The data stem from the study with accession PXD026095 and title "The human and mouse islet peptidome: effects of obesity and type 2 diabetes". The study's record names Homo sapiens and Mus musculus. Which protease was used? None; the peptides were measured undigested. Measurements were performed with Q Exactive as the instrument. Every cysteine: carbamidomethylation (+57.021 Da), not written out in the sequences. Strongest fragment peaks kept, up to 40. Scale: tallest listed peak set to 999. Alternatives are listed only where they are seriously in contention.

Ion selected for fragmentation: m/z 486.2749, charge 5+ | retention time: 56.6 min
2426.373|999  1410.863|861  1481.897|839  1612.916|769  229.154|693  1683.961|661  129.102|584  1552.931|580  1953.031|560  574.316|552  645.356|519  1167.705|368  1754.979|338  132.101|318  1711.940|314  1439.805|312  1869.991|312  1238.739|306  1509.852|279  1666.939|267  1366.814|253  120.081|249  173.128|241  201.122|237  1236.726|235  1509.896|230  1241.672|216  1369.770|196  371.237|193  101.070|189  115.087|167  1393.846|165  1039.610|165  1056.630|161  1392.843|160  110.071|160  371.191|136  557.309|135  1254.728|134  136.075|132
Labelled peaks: 132.101 -> y(1) +L | 574.316 -> y(5) | 645.356 -> y(6) +A | 557.309 -> b(9)++ | 1241.672 -> b(10) +Q | 1369.770 -> b(11) +K | 1711.940 -> b(15) | 371.191 -> y(3)-H2O | 1683.961 -> a(15) | 101.070 -> Imm-Q | 120.081 -> Imm-F
Suggested sequence: SDPRLRQFLQKSLAAAAGKQEL [0.90]
Monoisotopic mass: 2426.3394 Da | Precursor error: -0.5 ppm | Share of listed intensity explained: 25% | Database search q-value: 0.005 | Taxon: Homo sapiens | Order not shown by the fragments: S1-L9, S12-A15, G18-E21